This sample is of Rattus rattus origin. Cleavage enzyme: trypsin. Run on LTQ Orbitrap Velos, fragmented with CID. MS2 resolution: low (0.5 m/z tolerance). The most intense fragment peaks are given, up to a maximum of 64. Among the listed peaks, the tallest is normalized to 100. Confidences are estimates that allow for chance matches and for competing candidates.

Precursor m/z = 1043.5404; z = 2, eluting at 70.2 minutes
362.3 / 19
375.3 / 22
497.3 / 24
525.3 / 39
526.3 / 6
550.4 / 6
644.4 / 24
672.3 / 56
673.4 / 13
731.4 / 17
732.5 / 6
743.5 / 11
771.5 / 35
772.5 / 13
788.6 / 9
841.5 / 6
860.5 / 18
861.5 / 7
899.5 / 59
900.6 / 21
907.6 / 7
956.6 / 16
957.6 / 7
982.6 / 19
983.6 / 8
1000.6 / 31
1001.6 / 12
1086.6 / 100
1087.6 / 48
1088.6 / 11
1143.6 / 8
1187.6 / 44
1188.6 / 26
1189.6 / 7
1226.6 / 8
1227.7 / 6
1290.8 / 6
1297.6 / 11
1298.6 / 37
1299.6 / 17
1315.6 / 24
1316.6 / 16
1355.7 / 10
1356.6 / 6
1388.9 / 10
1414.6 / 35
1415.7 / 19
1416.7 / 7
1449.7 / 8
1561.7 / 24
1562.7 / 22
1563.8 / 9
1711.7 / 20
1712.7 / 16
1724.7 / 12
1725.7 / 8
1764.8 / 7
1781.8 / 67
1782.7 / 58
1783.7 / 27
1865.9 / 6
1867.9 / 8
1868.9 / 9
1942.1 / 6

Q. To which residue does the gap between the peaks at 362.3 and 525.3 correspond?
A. The peaks are 163.0 apart, matching tyrosine (Y) with residue mass 163.1.

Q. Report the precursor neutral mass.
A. It comes to 2085.066 Da, via (m/z − 1.00728) × 2.

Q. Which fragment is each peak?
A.
375.3	y3 +SLR
731.4	y6 +LQD
860.5	y7 +E
1086.6	y9 +PE
1187.6	y10 +T
1315.6	y11 +Q
1414.6	y12 +V
1561.7	y13 +F
1724.7	y14 +Y
362.3	b1 +(itraq8)-G
525.3	b2 +Y
672.3	b3 +F
771.5	b4 +V
899.5	b5 +Q
1000.6	b6 +T
1226.6	b8 +PE
1355.7	b9 +E
982.6	b6-H2O
497.3	a2
644.4	a3
743.5	a4
526.3	b2 isotope
673.4	b3 isotope
732.5	y6 isotope
772.5	b4 isotope
861.5	y7 isotope
900.6	b5 isotope
1001.6	b6 isotope
1087.6	y9 isotope
1188.6	y10 isotope
1227.7	b8 isotope
1316.6	y11 isotope
1356.6	b9 isotope
1415.7	y12 isotope
1562.7	y13 isotope
1725.7	y14 isotope

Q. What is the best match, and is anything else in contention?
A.
1) (itraq8)-GYFVQTPEELQDSLR | 99%

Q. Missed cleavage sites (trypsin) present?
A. There are none.